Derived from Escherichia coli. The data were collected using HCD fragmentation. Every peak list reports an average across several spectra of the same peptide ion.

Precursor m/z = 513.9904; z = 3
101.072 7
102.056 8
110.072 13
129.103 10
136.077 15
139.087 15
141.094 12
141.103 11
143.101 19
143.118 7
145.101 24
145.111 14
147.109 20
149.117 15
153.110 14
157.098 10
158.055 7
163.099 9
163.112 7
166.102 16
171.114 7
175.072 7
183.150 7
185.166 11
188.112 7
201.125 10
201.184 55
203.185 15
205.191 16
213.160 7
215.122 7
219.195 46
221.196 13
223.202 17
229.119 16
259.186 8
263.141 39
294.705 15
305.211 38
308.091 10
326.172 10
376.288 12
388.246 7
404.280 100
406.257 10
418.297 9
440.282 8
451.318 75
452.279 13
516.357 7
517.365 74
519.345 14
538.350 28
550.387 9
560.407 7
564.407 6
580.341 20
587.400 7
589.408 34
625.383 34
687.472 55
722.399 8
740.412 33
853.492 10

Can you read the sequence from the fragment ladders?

For the precursor at m/z 513.9904 in charge state 3+, the neutral mass is 1538.949 Da.

From the C-terminus, the y series, with water plus one proton (19.018) as its origin:
y1 451.318: +432.300 = K(+304.21)
y2 538.350: +87.032 = S
y3 625.383: +87.033 = S
y4 740.412: +115.029 = D
y5 853.492: +113.080 = L/I
Last y ion to MH+: 686.46 = a stretch that the mass alone does not identify

Beginning at a proton (1.007), read the b ions from the N-terminus:
b1 404.280: +403.273 = V with the terminal +304.21
b2 517.365: +113.085 = L/I
b4 687.472: +170.107 = a gap that may be A + V, or G + L/I (this step gives no order)

Combined: [iTRAQ8plex]-VL[170.107 Da]LDSSK[iTRAQ8plex]. These steps give only the mass of each gap. Mass does not tell L from I, so L stands for either.

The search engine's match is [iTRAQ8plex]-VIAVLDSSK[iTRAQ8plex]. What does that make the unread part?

The gap of 170.107 is AV, calculated 170.106.
The whole peptide comes to 1538.949 Da, against 1538.949 measured.

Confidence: secure, 99%
Ion assignments:
- whole tag, 305.211
- a1, 376.288
- b1, 404.280
- y1, 451.318
- b2, 517.365
- y2, 538.350
- a3, 560.407
- y3, 625.383
- b4, 687.472
- y4-H2O, 722.399
- y4, 740.412
- y5, 853.492